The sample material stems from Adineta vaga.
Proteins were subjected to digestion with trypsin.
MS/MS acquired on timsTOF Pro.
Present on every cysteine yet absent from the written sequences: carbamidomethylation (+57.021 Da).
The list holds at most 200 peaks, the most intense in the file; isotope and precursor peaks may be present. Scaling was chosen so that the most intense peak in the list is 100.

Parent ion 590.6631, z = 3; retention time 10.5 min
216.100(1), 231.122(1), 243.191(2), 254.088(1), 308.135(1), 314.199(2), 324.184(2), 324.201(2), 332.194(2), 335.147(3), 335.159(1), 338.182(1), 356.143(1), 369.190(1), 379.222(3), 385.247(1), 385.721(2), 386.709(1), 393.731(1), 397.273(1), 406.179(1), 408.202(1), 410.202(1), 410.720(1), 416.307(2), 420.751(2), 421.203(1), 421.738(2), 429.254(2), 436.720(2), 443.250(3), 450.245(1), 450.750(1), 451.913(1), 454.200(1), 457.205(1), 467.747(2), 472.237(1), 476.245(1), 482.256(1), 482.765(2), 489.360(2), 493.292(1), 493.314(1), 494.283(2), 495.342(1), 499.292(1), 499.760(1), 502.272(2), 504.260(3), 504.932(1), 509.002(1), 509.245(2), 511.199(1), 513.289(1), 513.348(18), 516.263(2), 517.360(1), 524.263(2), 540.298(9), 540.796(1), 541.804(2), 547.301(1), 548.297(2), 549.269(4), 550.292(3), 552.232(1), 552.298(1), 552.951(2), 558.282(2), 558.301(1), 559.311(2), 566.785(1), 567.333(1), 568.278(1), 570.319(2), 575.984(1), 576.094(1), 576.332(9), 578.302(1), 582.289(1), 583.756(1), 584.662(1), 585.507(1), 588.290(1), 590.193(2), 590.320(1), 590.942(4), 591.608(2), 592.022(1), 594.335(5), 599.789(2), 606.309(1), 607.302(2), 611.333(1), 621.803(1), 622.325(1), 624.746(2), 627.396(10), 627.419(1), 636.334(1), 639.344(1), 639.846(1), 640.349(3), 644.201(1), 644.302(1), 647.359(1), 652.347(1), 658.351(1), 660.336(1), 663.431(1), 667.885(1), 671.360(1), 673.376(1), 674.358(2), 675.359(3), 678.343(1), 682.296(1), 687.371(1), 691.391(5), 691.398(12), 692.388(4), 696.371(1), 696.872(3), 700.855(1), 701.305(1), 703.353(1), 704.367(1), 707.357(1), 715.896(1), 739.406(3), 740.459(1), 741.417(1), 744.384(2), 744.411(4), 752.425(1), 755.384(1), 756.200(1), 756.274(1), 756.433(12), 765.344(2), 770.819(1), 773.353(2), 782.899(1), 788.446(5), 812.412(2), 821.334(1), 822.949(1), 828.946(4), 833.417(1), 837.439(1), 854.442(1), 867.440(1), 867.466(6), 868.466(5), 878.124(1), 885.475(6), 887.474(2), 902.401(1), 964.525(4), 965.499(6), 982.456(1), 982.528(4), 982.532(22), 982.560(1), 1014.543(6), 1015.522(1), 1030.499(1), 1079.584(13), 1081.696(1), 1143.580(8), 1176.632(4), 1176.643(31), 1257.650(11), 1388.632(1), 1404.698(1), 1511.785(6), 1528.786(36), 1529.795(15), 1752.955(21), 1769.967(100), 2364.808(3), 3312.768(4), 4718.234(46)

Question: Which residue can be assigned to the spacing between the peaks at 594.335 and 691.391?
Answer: Measured gap 97.056 versus residue mass 97.053: a match to proline (P).

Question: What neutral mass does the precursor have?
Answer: 1768.967 Da, obtained as 3 × (m/z − 1.00728).

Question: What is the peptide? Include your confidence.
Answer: IKHNTPPPEENPLRK, secure, 99%

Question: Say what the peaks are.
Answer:
314.199 y5++
356.143 PEE internal
385.721 b7-H2O++
410.202 NTPP internal
443.250 b8++
482.765 y8-H2O++
493.292 b4
495.342 y4-H2O
513.348 y4
540.298 y9++
540.796 y9++ iso1
576.332 b5-H2O
584.662 precursor-H2O+++
594.335 b5
627.396 y5
639.344 y11++
639.846 y11++ iso1
673.376 b6-H2O
674.358 b6-NH3
687.371 y12-H2O++
691.391 b6
696.371 y12++
739.406 y6-NH3
756.433 y6
788.446 b7
828.946 y14++
867.466 y7-H2O
868.466 y7-H2O iso1
885.475 y7
964.525 y8-H2O
965.499 y8-NH3
982.532 y8
1014.543 b9
1079.584 y9
1143.580 b10
1176.632 y10
1511.785 y13-NH3
1528.786 y13
1529.795 y13 iso1
1769.967 precursor

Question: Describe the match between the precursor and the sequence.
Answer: The calculated m/z is 590.6601, so the error is +5.1 ppm.